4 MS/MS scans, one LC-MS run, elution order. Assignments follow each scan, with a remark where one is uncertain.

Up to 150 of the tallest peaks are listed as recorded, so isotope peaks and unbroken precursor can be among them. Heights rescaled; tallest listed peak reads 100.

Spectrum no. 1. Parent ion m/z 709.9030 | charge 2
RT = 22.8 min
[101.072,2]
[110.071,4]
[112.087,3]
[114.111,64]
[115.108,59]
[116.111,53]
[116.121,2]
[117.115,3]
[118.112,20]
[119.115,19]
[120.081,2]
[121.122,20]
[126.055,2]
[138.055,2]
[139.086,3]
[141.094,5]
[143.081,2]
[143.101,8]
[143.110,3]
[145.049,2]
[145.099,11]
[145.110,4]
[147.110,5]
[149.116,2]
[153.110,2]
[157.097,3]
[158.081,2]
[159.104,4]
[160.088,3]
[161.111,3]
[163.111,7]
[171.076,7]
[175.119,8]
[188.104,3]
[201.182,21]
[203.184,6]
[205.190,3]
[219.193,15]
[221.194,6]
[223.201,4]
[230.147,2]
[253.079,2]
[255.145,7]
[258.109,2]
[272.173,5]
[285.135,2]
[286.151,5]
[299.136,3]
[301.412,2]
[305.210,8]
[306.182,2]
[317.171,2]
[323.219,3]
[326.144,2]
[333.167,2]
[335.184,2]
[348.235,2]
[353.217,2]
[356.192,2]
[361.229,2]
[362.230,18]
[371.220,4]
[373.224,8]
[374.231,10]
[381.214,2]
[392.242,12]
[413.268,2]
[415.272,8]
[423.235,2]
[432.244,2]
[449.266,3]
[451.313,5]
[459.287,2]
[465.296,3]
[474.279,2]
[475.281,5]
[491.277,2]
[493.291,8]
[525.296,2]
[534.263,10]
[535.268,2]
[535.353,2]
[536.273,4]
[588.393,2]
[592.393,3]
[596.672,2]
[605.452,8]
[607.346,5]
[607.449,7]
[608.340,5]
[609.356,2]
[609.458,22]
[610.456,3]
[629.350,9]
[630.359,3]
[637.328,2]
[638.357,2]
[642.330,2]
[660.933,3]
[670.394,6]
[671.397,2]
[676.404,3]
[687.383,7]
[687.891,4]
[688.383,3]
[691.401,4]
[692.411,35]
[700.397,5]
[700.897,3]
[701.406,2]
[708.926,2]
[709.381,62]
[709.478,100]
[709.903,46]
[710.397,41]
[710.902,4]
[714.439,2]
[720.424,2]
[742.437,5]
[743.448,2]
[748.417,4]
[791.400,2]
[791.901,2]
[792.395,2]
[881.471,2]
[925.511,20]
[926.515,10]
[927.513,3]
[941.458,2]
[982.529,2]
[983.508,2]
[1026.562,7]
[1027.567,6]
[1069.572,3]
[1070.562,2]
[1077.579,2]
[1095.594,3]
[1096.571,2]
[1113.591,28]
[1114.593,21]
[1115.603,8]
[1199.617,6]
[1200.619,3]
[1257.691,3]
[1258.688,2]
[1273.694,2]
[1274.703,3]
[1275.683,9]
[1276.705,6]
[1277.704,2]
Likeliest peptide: [+304.2054]-STPSAPVTTPR selected as M+1 99%
Calculated mass: 1416.7879 Da; Share of listed intensity explained: 32%; Protein match: Putative PC4 and SFRS1-interacting protein isoformX1 (C7M84_020612, A0A3R7LS83); Position in protein: 278-288; Protein's organism: Penaeus vannamei
Fragment matches: 175.119 y(1), 272.173 y(2), 373.224 y(3), 670.394 y(6), 371.220 y(7) 2+, 925.511 y(9), 1026.562 y(10), 392.242 b(1), 493.291 b(2), 748.417 b(5), 255.145 y(2)-NH3, 356.192 y(3)-NH3, 475.281 b(2)-H2O, 465.296 a(2), 720.424 a(5), 700.397 p-H2O 2+, 112.087 imm R-NH3, 114.111 tag reporter, 115.108 tag reporter, 116.111 tag reporter, 116.121 tag reporter, 117.115 tag reporter, 118.112 tag reporter, 119.115 tag reporter, 121.122 tag reporter, 671.397 y(6) M+1, 700.897 p-H2O 2+ M+1, 926.515 y(9) M+1, 927.513 y(9) M+2, 1027.567 y(10) M+1

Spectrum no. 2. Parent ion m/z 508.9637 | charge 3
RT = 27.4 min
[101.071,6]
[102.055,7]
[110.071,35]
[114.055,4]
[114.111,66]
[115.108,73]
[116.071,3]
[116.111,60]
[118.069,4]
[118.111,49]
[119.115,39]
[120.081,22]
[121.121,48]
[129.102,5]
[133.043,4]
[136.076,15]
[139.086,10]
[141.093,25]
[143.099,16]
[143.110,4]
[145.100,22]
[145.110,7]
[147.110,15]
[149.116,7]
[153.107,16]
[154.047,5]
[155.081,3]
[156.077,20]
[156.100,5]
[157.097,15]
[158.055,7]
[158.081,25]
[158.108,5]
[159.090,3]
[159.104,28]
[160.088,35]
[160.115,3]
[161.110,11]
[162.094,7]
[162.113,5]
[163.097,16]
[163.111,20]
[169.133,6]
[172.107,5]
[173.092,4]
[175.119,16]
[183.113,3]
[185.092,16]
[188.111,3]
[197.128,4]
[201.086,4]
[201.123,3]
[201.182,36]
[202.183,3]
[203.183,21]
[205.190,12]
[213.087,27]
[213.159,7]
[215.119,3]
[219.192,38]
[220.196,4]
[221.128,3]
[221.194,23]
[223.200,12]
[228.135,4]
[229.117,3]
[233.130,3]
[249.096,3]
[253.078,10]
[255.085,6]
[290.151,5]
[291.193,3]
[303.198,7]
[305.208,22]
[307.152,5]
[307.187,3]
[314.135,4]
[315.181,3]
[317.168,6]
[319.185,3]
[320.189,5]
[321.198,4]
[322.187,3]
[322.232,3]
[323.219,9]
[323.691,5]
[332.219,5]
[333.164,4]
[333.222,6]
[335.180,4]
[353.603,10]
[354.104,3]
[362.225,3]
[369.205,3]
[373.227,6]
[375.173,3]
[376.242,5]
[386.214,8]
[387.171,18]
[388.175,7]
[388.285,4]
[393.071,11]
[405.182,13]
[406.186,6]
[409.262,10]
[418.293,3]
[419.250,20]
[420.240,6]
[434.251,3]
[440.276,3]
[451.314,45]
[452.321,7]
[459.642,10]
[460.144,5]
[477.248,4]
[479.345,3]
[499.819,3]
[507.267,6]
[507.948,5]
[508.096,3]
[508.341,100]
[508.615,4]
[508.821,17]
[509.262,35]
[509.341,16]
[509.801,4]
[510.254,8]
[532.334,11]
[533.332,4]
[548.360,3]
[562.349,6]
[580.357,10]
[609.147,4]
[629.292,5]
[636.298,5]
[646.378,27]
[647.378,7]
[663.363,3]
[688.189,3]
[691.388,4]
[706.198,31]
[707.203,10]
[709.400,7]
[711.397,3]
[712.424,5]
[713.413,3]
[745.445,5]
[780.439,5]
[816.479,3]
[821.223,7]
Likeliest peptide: [+304.2054]-NLNVAEEK[+304.2054] 90%
Calculated mass: 1523.8769 Da; Share of listed intensity explained: 30%; Termini: one end was not made by the enzyme
Fragment matches: 451.314 y(1), 580.357 y(2), 709.400 y(3), 780.439 y(4), 419.250 b(1), 532.334 b(2), 646.378 b(3), 745.445 b(4), 816.479 b(5), 562.349 y(2)-H2O, 691.388 y(3)-H2O, 102.055 imm E, 305.208 tag ion, 114.111 tag reporter, 115.108 tag reporter, 116.111 tag reporter, 118.111 tag reporter, 119.115 tag reporter, 121.121 tag reporter, 452.321 y(1) M+1, 533.332 b(2) M+1, 647.378 b(3) M+1

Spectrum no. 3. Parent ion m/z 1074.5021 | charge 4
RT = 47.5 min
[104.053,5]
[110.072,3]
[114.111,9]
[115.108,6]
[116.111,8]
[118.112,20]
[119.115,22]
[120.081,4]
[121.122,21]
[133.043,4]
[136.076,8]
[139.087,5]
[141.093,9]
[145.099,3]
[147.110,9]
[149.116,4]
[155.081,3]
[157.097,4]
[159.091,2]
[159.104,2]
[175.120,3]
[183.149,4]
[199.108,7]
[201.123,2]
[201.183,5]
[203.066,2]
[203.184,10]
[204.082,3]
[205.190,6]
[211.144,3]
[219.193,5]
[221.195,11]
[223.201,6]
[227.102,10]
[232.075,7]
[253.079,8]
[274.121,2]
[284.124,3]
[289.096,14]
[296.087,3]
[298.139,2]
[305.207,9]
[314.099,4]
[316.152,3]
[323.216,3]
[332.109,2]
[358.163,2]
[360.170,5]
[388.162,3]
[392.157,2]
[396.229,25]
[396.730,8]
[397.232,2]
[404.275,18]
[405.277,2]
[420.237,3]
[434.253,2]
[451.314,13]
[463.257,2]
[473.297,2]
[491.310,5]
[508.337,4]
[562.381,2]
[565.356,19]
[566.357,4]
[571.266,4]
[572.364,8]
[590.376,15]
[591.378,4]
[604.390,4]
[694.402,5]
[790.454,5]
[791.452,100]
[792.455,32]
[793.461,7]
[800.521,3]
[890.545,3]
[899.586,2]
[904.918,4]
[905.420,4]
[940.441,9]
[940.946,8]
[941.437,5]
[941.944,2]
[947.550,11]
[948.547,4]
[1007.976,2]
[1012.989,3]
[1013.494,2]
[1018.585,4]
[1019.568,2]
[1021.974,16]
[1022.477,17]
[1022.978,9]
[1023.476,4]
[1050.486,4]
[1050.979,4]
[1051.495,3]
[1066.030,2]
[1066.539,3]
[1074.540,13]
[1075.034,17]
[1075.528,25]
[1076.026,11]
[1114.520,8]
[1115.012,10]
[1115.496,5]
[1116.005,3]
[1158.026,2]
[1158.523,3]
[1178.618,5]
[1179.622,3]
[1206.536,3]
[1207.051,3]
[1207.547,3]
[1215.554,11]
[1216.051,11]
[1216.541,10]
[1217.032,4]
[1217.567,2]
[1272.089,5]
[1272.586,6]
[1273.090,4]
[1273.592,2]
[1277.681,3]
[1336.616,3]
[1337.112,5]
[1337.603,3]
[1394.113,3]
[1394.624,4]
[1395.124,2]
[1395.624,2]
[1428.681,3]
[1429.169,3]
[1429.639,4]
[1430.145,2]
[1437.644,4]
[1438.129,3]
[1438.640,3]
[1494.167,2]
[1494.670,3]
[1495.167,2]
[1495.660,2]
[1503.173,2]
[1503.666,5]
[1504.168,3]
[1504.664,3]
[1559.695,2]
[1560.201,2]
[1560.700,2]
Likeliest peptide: [+304.2054]-VSVPIVSDDEC[+57.0215]RDAYGQN[+0.9840]DIDDSM[+15.9949]IC[+57.0215]AGVPEGGK[+304.2054] selected as M+1 55%; alternatively [+304.2054]-VSVPIVSDDEC[+57.0215]RDAYGQ[+0.9840]NDIDDSM[+15.9949]IC[+57.0215]AGVPEGGK[+304.2054] selected as M+1 15%; alternatively [+304.2054]-VSVPIVSDDEC[+57.0215]RDAYGQ[+0.9840]N[+0.9840]DIDDSM[+15.9949]IC[+57.0215]AGVPEGGK[+304.2054] 15%
Fragment matches for the first candidate: 451.314 y(1), 508.337 y(2), 565.356 y(3), 694.402 y(4), 791.452 y(5), 396.229 y(5) 2+, 947.550 y(7), 1018.585 y(8), 1178.618 y(9), 404.275 b(1), 491.310 b(2), 590.376 b(3), 800.521 b(5), 899.586 b(6), 1215.554 y(20)-NH3 2+, 473.297 b(2)-H2O, 572.364 b(3)-H2O, 562.381 a(3), 157.097 internal-GV, 183.149 internal-PI-CO, 199.108 internal-PE-CO, 203.066 internal-SD, 211.144 internal-PI, 227.102 internal-PE, 232.075 internal-C[+57.0215]A, 274.121 internal-IC[+57.0215], 284.124 internal-PEG, 289.096 internal-C[+57.0215]AG, 388.162 internal-C[+57.0215]AGV, 104.053 imm M, 133.043 imm C(cam), 136.076 imm Y, 114.111 tag reporter, 115.108 tag reporter, 116.111 tag reporter, 118.112 tag reporter, 119.115 tag reporter, 121.122 tag reporter, 396.730 y(5) 2+ M+1, 397.232 y(5) 2+ M+2, 405.277 b(1) M+1, 566.357 y(3) M+1, 591.378 b(3) M+1, 792.455 y(5) M+1, 793.461 y(5) M+2, 948.547 y(7) M+1, 1179.622 y(9) M+1, 1216.051 y(20)-NH3 2+ M+1

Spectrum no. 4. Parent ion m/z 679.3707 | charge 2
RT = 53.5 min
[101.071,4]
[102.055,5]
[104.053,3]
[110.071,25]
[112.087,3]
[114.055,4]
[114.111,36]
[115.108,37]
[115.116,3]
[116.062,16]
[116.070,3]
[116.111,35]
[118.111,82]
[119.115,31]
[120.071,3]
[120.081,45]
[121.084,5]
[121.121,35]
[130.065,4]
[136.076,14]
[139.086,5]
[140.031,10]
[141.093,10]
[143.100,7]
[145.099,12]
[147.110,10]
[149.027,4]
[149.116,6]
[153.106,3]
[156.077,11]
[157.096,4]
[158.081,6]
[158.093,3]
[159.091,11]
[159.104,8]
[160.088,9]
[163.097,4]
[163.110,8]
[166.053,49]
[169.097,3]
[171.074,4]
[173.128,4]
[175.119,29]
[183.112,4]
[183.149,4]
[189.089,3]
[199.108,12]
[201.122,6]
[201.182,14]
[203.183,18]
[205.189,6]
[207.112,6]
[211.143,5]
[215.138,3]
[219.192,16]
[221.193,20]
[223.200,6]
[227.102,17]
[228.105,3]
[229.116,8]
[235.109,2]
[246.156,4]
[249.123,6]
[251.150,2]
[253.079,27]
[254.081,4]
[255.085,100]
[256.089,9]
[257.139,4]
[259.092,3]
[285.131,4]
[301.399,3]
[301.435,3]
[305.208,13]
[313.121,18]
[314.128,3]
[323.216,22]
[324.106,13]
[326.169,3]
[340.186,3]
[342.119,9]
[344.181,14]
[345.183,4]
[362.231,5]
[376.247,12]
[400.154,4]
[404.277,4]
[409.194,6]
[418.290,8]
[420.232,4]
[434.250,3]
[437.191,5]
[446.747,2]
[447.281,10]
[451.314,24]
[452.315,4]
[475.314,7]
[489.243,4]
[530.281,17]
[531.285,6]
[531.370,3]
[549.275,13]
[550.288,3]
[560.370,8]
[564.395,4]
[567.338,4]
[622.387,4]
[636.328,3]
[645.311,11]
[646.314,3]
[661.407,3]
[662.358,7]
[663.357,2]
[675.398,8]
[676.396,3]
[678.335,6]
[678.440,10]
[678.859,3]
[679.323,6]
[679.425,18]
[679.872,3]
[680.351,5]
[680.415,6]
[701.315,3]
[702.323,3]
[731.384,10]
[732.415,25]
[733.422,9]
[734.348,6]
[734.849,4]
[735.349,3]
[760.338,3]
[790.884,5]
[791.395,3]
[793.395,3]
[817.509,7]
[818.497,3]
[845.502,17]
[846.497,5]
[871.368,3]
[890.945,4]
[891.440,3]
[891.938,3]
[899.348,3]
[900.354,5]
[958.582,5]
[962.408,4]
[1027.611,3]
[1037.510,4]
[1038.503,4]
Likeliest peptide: [+304.2054]-AAIDGIISFM[+15.9949] 99%
Calculated mass: 1356.7266 Da; Share of listed intensity explained: 31%; Protein match: Triosephosphate isomerase (TIM, K0E682); Position in protein: 20-29; Protein's organism: Penaeus vannamei; Termini: one end was not made by the enzyme
Fragment matches: 166.053 y(1), 313.121 y(2), 400.154 y(3), 376.247 b(1), 447.281 b(2), 560.370 b(3), 675.398 b(4), 732.415 b(5), 845.502 b(6), 958.582 b(7), 102.055 y(1)-CH4SO, 249.123 y(2)-CH4SO, 1027.611 b(8)-H2O, 817.509 a(6), 104.053 imm M, 114.111 tag reporter, 115.108 tag reporter, 115.116 tag reporter, 116.111 tag reporter, 118.111 tag reporter, 119.115 tag reporter, 121.121 tag reporter, 676.396 b(4) M+1, 733.422 b(5) M+1

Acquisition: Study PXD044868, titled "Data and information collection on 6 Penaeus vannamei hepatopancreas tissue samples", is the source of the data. The sample was prepared from Penaeus vannamei. The digesting enzyme was trypsin. Note that the instrument was Q Exactive HF.